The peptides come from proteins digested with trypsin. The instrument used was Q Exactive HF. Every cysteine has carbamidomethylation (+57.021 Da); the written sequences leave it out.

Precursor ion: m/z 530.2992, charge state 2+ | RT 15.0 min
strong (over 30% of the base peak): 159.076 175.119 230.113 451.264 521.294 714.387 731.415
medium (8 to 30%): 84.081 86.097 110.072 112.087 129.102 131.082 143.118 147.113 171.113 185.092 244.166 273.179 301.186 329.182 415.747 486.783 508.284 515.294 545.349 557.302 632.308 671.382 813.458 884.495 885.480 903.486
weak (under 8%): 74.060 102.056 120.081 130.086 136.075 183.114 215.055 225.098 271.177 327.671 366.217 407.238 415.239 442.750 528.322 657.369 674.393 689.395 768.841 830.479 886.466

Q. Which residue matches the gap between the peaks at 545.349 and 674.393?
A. Observed 129.044, residue mass 129.043, matched to glutamate (E).

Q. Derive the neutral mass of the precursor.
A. In daltons, 1058.584, from (m/z − 1.00728) × 2.

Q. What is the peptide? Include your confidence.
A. SAAVGEITRR [confident]

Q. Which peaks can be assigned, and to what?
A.
74.06 immonium T
86.10 immonium L/I
102.06 immonium E
112.09 immonium R-17
131.08 a2
143.12 internal AV-28
159.08 b2
171.11 internal AV
175.12 y1
230.11 b3
301.19 a4
329.18 b4
415.24 y3-17
415.75 y7^2
442.75 y8-17^2
451.26 y8^2
486.78 y9^2
521.29 p-18^2
528.32 y4-17
545.35 y4
657.37 y5-17
674.39 y5
714.39 y6-17
731.42 y6
813.46 y7-17
830.48 y7
884.50 y8-17
885.48 b9

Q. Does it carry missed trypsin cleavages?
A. 1, located after R9.

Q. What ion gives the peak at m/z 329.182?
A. m/z 329.182 is assigned as b4, that is, the first 4 residues (SAAV), charge 1+.